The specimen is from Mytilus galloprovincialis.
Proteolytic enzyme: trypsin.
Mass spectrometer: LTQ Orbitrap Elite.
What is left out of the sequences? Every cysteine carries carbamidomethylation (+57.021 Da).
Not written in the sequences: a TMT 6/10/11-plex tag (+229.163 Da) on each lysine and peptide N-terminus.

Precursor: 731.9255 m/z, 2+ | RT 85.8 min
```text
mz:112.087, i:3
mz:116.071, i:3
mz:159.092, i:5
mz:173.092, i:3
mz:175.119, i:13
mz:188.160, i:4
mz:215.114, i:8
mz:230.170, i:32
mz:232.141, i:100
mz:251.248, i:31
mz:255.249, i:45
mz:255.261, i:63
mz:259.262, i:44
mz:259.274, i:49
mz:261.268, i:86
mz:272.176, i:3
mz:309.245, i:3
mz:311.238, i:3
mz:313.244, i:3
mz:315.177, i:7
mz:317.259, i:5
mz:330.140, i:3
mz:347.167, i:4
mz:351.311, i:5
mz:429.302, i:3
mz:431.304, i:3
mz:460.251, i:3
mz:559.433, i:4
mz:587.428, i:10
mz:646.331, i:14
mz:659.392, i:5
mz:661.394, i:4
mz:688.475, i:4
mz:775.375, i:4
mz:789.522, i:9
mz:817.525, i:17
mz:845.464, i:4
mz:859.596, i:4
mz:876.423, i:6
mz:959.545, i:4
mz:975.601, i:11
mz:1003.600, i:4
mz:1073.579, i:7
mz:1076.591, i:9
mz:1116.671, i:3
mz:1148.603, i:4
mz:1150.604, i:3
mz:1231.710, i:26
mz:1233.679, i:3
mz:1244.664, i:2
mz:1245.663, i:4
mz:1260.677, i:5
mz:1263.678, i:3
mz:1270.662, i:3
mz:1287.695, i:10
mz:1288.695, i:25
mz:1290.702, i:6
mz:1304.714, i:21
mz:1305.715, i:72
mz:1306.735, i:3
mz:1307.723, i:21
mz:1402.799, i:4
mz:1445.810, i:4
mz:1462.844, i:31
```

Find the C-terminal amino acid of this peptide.
Arginine, symbol R.

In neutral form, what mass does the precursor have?
1461.836 Da, found by subtracting 1.00728 from the m/z and multiplying the difference by 2.

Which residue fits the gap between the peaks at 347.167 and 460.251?
The gap amounts to 113.084; the matching residue is leucine or isoleucine (L/I) at residue mass 113.084.

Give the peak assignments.
y_1 +R: 175.119
y_2 +G: 232.141
y_3 +D: 347.167
y_4 +L: 460.251
y_5 +W: 646.331
y_6 +E: 775.375
y_7 +T: 876.423
b_1 +K: 587.428
b_2 +T: 688.475
b_3 +E: 817.525
b_4 +W: 1003.600
b_6 +LD: 1231.710
y_2-17: 215.114
y_3-17: 330.140
a_1: 559.433
a_3: 789.522
a_4: 975.601
precursor: 1462.844
R-17 immonium: 112.087
W immonium: 159.092
cleaved tag: 230.170

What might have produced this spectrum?
KTEWLDGR
Assignment confidence: 99%

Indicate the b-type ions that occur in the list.
b1, b2, b3, b4 and b6.